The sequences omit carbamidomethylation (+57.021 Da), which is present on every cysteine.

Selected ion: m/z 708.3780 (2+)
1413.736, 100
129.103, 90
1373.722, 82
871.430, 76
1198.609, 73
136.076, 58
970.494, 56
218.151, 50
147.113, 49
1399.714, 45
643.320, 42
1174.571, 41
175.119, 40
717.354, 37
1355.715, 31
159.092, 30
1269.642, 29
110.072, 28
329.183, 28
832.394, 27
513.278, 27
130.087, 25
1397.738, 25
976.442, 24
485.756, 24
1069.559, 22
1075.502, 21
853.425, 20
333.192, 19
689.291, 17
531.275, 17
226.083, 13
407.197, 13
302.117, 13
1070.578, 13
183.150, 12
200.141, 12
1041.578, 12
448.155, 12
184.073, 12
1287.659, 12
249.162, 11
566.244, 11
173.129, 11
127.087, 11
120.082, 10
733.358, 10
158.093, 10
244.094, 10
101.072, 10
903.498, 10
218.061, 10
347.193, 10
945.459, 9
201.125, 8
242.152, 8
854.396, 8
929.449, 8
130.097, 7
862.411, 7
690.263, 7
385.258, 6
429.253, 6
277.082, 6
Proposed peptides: {"KIVVNEEVGDTGR": "fairly high, 90%"}
Modified residues: none; Calculated monoisotopic mass: 1414.7416 Da; Mass error: -0.1 ppm; Cleavages seen: 7 of 12; Measured neutral mass: 1414.741 Da; Residues the ladder does not order: N5-E6, E7-D10, T11-G12
Matched peaks: 175.119 y1, 333.192 y3, 733.358 y7, 976.442 y9, 1075.502 y10, 1174.571 y11, 1287.659 y12, 158.093 y1-NH3, 1269.642 y12-H2O

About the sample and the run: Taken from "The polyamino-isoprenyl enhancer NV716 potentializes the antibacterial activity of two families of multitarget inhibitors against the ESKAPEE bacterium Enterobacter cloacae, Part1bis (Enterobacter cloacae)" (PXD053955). The sample was obtained from Enterobacter cloacae. Sample conditions: strain: ATCC 23355; material: cell lysate; extract: streptavidin enrichment of click-labelled proteins. Proteins were subjected to digestion with trypsin. Measured on Q Exactive Plus. Fragment peaks have been charge-reduced to 1+ wherever their charge could be determined.